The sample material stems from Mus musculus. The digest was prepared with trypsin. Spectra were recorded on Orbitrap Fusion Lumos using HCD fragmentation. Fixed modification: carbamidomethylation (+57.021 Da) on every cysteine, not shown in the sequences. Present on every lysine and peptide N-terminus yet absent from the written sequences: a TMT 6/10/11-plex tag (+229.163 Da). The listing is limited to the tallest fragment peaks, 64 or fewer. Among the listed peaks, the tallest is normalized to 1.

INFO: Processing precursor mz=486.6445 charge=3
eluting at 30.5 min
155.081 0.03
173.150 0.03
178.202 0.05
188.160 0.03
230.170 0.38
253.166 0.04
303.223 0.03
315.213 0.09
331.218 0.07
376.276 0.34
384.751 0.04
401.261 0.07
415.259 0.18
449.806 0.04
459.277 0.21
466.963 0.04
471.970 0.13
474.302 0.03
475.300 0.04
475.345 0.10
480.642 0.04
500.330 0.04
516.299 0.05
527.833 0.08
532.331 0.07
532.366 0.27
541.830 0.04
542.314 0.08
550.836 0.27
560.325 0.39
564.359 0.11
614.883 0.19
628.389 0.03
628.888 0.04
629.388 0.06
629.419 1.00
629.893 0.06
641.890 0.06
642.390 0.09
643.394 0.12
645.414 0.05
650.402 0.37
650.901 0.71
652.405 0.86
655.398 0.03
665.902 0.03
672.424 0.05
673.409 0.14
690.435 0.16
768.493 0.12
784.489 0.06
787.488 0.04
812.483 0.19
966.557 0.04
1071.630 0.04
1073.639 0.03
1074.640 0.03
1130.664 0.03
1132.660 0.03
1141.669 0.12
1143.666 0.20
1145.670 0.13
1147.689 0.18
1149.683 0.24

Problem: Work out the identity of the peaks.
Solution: 376.276 y1, 475.345 y2, 532.366 y3, 629.419 y4, 315.213 y4^2+, 449.806 y6^2+, 500.330 y7^2+, 564.359 y8^2+, 331.218 b1, 459.277 b2, 560.325 b3, 673.409 b4, 415.259 b5^2+, 541.830 b8^2+, 768.493 y5-NH3, 384.751 y5-NH3^2+, 542.314 b3-H2O, 655.398 b4-H2O, 812.483 b5-NH3, 966.557 b7-NH3, 303.223 a1, 532.331 a3, 645.414 a4, 480.642 prec-H2O^3+, 155.081 int PG, 230.170 cleaved tag

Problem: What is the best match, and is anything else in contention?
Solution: TQTLRPGVK - 0.99

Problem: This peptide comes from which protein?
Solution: Non-selective voltage-gated ion channel VDAC2 (Vdac2, Q60930), residues 260 to 268 (other genes whose proteins hold it: 1).